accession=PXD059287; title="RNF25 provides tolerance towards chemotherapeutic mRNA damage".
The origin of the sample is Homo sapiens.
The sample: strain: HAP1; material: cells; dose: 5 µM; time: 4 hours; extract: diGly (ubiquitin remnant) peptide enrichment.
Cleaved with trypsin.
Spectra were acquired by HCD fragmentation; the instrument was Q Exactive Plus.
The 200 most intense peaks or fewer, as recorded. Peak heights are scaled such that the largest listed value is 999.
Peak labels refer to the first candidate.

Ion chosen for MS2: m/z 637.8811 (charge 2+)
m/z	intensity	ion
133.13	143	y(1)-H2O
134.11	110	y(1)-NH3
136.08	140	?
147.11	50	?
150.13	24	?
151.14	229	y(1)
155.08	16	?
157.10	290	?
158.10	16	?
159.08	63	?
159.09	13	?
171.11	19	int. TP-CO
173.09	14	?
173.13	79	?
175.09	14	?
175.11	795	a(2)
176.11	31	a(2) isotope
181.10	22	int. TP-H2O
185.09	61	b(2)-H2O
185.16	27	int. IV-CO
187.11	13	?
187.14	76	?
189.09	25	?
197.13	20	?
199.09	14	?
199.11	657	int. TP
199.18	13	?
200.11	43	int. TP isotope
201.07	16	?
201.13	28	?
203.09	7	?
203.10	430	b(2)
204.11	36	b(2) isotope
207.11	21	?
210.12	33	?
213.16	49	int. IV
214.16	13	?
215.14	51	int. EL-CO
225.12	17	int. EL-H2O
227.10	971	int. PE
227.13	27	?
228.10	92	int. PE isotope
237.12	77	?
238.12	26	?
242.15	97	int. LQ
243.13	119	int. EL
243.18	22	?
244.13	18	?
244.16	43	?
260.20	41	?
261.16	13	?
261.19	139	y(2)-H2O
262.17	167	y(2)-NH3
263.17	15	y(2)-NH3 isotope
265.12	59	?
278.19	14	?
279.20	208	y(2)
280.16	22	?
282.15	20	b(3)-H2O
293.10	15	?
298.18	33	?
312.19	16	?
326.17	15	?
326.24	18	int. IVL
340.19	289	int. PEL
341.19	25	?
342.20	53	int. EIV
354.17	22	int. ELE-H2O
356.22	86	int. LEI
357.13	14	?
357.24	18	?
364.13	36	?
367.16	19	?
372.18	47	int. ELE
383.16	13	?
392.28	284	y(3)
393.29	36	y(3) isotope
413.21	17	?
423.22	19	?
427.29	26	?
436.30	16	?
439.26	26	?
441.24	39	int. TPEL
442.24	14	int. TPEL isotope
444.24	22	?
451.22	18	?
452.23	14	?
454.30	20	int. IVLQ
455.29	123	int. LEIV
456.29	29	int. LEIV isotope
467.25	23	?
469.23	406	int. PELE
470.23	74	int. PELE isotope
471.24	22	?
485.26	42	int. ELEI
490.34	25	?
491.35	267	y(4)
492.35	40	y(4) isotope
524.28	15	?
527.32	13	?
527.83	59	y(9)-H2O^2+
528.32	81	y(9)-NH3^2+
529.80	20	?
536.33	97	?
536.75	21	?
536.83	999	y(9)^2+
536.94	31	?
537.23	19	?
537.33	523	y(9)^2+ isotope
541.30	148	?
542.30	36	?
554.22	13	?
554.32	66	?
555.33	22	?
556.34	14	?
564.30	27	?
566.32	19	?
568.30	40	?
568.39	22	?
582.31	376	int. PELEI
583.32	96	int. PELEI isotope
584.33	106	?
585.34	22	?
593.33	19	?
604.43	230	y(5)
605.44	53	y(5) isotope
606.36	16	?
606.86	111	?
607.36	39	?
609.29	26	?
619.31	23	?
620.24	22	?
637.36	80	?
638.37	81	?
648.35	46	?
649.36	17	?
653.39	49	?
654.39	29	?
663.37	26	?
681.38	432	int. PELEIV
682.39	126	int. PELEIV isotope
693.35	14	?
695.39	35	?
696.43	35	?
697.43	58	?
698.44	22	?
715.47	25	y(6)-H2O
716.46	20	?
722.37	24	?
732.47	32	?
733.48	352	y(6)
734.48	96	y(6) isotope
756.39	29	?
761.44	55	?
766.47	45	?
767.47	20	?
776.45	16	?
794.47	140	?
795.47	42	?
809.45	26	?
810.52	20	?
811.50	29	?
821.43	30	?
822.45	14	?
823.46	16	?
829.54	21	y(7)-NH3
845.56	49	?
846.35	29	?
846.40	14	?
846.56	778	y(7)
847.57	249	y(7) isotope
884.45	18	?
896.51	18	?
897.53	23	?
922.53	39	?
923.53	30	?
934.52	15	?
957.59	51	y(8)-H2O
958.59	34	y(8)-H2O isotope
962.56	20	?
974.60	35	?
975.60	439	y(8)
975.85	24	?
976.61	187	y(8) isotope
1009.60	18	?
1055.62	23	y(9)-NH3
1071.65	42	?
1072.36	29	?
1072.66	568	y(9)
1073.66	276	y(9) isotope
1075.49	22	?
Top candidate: TTPELEIVLQK[Label:2H(4)]
Estimated confidence: 0.99
Calculated mass: 1273.7431 Da
Intensity explained: 75%
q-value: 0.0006
Source protein: Elongator complex protein 1 (ELP1, O95163)
Taxon: Homo sapiens
Order taken from the database: none